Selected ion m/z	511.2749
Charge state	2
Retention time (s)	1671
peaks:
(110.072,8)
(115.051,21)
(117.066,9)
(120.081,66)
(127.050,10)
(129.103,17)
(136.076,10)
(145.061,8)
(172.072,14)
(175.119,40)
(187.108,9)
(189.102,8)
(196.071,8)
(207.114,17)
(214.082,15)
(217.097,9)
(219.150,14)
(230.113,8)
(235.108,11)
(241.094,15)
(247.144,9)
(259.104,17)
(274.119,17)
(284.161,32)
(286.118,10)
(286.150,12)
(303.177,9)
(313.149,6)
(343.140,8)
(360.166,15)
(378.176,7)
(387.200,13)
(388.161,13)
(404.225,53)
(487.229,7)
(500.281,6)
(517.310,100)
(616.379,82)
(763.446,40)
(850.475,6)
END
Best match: GGGSFVITQR
Conf.: confident, 99%
Modified residues: none
Error: +0.0 ppm
Explained intensity: 78%
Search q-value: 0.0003
Residues whose order the peaks leave open: none
Fragment ions: 175.119: y1, 303.177: y2, 404.225: y3, 517.310: y4, 616.379: y5, 763.446: y6, 850.475: y7, 115.051: b2, 172.072: b3, 259.104: b4, 286.150: y2-17, 387.200: y3-17, 500.281: y4-17, 241.094: b4-18, 388.161: b5-18, 487.229: b6-18, 117.066: int(GS-28), 127.050: int(GS-18), 145.061: int(GS), 207.114: int(SF-28), 217.097: int(SF-18), 219.150: int(FV-28), 230.113: int(TQ), 235.108: int(SF), 247.144: int(FV), 120.081: imm(F)

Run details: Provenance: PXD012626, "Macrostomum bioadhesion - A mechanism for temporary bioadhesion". The sample was sourced from Macrostomum lignano. The digest was prepared with trypsin. Fragmentation by HCD; spectra measured on Q Exactive.